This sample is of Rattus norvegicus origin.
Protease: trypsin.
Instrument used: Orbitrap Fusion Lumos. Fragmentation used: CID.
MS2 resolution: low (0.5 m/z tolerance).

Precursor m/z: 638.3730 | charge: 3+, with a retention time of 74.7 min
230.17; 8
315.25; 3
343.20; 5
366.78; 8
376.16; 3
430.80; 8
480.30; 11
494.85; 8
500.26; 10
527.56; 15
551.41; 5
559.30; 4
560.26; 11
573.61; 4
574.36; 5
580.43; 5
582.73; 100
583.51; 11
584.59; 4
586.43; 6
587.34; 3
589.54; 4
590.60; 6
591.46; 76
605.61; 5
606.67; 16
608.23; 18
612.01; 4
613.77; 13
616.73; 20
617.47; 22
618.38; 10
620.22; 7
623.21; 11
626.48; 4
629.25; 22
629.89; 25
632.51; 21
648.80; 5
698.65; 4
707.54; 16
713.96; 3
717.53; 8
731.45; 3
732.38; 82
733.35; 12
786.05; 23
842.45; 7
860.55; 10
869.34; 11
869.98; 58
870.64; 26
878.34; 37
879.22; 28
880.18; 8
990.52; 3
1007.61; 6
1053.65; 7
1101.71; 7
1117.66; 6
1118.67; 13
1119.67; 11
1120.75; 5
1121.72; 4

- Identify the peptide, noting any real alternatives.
  (tmt)-IHHDQPVK(tmt)PLDR
Reliability: 99%

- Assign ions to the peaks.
  - 500.26: y4
- 1053.65: y7
- 527.56: y7(2+)
- 591.46: y8(2+)
- 648.80: y9(2+)
- 717.53: y10(2+)
- 786.05: y11(2+)
- 343.20: b1
- 480.30: b2
- 617.47: b3
- 732.38: b4
- 366.78: b4(2+)
- 860.55: b5
- 430.80: b5(2+)
- 707.54: b8(2+)
- 869.98: b11(2+)
- 842.45: b5-18
- 315.25: a1
- 632.51: precursor-18(3+)
- 618.38: b3 isotope
- 733.35: b4 isotope

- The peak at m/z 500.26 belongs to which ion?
  m/z 500.26 is labelled y4, which refers to the last 4 residues (PLDR), charge 1+.

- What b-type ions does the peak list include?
  b1, b2, b3, b4, b5, b8 and b11.